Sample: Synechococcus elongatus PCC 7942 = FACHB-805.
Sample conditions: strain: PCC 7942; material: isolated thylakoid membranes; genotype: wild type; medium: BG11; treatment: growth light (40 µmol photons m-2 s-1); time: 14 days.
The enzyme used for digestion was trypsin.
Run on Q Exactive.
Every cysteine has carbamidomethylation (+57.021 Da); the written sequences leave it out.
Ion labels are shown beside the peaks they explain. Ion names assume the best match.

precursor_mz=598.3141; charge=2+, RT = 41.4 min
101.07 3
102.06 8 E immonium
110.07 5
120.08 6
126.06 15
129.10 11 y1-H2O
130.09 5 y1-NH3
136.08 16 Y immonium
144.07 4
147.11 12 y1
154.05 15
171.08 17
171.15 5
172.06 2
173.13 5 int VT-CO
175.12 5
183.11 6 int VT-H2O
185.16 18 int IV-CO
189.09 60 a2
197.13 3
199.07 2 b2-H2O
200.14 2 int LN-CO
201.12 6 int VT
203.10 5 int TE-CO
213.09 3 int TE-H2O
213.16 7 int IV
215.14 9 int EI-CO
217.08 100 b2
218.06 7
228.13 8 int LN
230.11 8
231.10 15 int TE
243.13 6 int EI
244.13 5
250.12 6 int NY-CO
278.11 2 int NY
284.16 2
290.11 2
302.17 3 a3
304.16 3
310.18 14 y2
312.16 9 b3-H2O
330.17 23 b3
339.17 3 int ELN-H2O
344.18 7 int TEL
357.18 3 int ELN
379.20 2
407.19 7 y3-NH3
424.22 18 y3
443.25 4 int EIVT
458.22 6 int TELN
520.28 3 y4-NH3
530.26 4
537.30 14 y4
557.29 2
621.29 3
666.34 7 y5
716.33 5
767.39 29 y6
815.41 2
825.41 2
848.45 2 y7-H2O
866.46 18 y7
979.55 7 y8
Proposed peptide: SEIVTELNYK, 99%
Calculated mass: 1194.6132 Da; Error: +0.4 ppm; Bonds covered: 8 of 9; Measured neutral mass: 1194.614 Da; Peptide ends: one end was not made by the enzyme